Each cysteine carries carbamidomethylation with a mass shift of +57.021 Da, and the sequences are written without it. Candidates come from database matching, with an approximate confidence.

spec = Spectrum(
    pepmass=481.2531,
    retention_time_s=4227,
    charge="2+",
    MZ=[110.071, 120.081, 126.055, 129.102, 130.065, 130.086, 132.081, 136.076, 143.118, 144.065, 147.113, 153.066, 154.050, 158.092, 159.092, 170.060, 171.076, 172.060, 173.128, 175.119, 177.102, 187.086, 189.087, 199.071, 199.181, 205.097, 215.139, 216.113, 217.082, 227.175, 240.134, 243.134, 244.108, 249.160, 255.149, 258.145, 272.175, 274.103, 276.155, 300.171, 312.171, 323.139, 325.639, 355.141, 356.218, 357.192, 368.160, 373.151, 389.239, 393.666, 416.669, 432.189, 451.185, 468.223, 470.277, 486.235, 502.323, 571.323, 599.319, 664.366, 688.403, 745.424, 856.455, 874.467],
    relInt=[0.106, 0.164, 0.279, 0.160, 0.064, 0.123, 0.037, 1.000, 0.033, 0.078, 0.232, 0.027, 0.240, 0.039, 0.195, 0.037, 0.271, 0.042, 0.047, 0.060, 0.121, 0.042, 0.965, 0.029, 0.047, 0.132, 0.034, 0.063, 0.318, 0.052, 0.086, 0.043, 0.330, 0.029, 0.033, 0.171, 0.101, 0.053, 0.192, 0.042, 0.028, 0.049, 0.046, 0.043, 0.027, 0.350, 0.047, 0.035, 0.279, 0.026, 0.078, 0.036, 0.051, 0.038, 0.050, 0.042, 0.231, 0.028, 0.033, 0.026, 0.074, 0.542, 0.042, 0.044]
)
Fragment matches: y1 at 147.113, y2 at 276.155, y3 at 389.239, y4 at 502.323, y5 at 688.403, y6 at 745.424, y7 at 874.467, b2 at 217.082, b3 at 274.103, y1-H2O at 129.102, y1-NH3 at 130.086, y2-H2O at 258.145, y7-H2O at 856.455, b2-H2O at 199.071, a2 at 189.087, internal LL-CO at 199.181, internal LE-CO at 215.139, internal GW-CO at 216.113, internal LL at 227.175, internal LE at 243.134, internal GW at 244.108, internal WL-CO at 272.175, internal WL at 300.171, internal EGW-H2O at 355.141, internal LLE at 356.218, internal GWL at 357.192, internal EGW at 373.151, internal GWLL at 470.277, internal EGWL at 486.235, immonium W at 159.092
Match: SEGWLLEK
Match confidence: very strong, 99%
Lower-ranked matches: none close
Mods: none
Molecular formula: C44H68N10O14
Theoretical neutral mass: 960.4916 Da
Mass error: +0.0 ppm
Organism: Bos taurus
Order taken from the database: none

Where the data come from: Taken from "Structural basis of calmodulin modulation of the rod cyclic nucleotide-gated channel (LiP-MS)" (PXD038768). Sample: Bos taurus. Conditions of this sample: material: rod outer segment membranes. Protease: trypsin. These are HCD spectra acquired on Orbitrap Exploris 480.